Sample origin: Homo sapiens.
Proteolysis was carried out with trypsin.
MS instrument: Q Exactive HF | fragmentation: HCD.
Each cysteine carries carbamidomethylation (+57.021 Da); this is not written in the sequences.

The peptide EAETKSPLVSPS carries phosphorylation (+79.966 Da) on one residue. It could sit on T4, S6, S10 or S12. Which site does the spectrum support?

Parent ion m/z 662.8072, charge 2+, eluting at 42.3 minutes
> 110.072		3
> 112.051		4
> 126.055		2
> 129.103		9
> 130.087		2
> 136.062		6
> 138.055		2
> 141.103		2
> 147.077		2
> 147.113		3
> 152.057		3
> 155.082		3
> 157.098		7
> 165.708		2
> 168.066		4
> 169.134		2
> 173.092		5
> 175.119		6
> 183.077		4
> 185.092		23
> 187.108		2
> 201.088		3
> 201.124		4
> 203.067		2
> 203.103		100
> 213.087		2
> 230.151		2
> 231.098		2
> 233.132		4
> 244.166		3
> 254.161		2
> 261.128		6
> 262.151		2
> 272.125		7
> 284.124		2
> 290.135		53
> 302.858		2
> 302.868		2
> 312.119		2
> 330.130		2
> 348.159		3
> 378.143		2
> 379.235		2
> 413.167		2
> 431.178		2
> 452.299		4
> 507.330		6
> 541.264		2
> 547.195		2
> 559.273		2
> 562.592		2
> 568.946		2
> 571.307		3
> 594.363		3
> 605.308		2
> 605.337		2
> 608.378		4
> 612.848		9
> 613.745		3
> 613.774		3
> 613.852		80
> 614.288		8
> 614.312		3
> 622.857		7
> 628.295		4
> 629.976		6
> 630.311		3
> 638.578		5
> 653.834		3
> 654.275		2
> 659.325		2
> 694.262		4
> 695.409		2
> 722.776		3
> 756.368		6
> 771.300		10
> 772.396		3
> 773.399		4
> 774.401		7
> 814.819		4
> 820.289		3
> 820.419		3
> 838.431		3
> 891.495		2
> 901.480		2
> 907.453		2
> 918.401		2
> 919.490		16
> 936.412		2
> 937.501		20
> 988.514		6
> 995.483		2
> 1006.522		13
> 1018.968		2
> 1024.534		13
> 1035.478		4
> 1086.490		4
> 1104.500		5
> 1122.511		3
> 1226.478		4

It sits on S6: EAETKS[+79.9663]PLVSPS. Looking at b4 at 431.178 and b5 at 559.273, the match is with S6, not with T4. Localization to S6 is in line with y3 at 290.135, b8 at 936.412 and b9 at 1035.478; localization to S10 is not. Judged by y2 at 203.103, y3 at 290.135 and b9 at 1035.478, the fit is to S6 and not to S12.

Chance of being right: 99%
Fragment ions: 203.10: y2, 290.14: y3, 185.09: y2-H2O, 937.50: b9-H3PO4, 1024.53: b10-H3PO4, 272.13: y3-H2O, 173.09: a2, 1104.50: b10-H2O, 183.08: b2-H2O, 1035.48: b9, 628.30: b6-H3PO4, 201.09: b2, 838.43: b8-H3PO4, 1122.51: b10, 995.48: y9, 541.26: b5-H2O, 230.15: internal TK, 918.40: b8-H2O, 187.11: internal VS, 231.10: internal ET, 413.17: b4-H2O, 936.41: b8, 559.27: b5, 378.14: internal S[+79.9663]PL, 431.18: b4, 330.13: b3, 213.09: internal ET-H2O, 312.12: b3-H2O